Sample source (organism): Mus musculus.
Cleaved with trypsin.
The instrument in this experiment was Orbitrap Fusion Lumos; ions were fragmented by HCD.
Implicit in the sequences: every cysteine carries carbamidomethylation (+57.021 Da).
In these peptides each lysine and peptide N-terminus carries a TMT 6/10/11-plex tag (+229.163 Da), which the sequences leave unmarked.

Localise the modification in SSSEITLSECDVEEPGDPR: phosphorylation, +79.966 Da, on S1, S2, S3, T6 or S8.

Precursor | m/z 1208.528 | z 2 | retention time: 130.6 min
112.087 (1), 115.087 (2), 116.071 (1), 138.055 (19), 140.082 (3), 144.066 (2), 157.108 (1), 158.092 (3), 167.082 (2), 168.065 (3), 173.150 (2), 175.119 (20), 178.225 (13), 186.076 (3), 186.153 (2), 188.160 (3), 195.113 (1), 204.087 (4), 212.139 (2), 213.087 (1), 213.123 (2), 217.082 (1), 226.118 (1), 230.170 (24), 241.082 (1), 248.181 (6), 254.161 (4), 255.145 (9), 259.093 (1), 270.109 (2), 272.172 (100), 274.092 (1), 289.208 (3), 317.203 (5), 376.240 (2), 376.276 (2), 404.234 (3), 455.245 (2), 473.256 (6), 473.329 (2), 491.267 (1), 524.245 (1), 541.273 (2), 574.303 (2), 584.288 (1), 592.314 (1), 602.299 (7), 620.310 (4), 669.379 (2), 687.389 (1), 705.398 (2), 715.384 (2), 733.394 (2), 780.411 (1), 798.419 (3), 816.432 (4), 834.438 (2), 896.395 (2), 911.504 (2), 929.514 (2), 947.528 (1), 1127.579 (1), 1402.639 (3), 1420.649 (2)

Site assignment: S8 (SSSEITLS(+79.97)ECDVEEPGDPR). The fragment evidence, b6 at 834.438 and b7 at 947.528, agrees with S8 but not with T6. Placement on S8 fits b4 at 620.310, b5 at 733.394 and b6 at 834.438; placement on S3 does not. The fragment evidence, b2 at 404.234, b4 at 620.310 and b5 at 733.394, agrees with S8 but not with S2.

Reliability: 0.98
Peak annotations: y2 at 272.172; intact tag at 230.170; y1 at 175.119; y2-NH3 at 255.145; b4-H2O at 602.299; b3-H2O at 473.256; b1 at 317.203; b4 at 620.310; y2-H2O at 254.161; b6-H2O at 816.432; y1-NH3 at 158.092; a1 at 289.208; b2 at 404.234; a2 at 376.240; b5 at 733.394; b11-H3PO4 at 1420.649; y5 at 541.273; b5-H2O at 715.384; b7-H2O at 929.514; b6 at 834.438; internal PGD at 270.109; a5 at 705.398; a4 at 592.314; R-NH3 immonium at 112.087; internal SE at 217.082; internal EE at 259.093; b3 at 491.267; internal EE-H2O at 241.082; internal DP at 213.087; y5-NH3 at 524.245; y1-H2O at 157.108; b7 at 947.528